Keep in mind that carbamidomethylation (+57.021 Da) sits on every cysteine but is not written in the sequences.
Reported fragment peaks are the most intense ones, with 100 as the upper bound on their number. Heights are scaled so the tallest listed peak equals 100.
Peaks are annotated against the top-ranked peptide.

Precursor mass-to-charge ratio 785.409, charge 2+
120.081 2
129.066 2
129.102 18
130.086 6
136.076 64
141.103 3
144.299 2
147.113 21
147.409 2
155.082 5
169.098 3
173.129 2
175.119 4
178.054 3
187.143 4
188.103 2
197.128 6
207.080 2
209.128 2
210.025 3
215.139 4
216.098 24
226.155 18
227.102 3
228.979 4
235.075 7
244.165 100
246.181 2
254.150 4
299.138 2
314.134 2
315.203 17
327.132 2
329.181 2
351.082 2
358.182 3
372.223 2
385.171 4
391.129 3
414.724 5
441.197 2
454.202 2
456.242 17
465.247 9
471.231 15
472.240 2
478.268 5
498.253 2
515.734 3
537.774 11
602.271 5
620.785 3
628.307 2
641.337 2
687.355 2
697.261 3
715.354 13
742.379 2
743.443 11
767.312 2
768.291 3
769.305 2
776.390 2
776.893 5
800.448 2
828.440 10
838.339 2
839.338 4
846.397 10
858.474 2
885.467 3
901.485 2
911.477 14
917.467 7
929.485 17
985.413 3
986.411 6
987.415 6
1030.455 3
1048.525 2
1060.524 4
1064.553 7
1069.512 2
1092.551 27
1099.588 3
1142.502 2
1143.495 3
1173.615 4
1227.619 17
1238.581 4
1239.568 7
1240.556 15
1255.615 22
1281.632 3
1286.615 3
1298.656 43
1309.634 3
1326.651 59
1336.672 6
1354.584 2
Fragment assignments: y1+ +K 147.113 | y2+ +P 244.165 | y3+ +A 315.203 | y4+ +Y 478.268 | y6+ +TY 742.379 | y9+ +MIL 1099.588 | b5+ 471.231 | b6+ +M 602.271 | b7+ +I 715.354 | b7++ 358.182 | b8+ +L 828.440 | b8++ 414.724 | b9+ +T 929.485 | b9++ 465.247 | b10+ +Y 1092.551 | b11+ +Y 1255.615 | b11++ 628.307 | b12+ +A 1326.651 | y1-H2O+ 129.102 | y1-NH3+ 130.086 | y2-H2O+ 226.155 | b5-NH3+ 454.202 | b9-H2O+ 911.477 | b9-H2O++ 456.242 | b10-H2O++ 537.774 | b11-NH3+ 1238.581 | b12-NH3+ 1309.634 | a8+ 800.448 | a10+ 1064.553 | a11+ 1227.619 | a12+ 1298.656 | p-NH3++ 776.893 | AG internal 129.066 | AP-CO internal 141.103 | AP internal 169.098 | LT-CO internal 187.143 | LT-H2O internal 197.128 | LT internal 215.139 | YY-CO internal 299.138 | YY internal 327.132 | Imm-Y 136.076
Sequence: RAGADMILTYYAPK 99%
Modified residues: none; Bond coverage: 9 of 13; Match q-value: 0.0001; Observed mass: 1568.803 Da

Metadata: Conditions of this sample: organism: Metallosphaera javensis; material: whole cells; treatment: none (host monoculture). The peptides result from digestion with trypsin. Instrument = Orbitrap Exploris 480; fragmentation = HCD.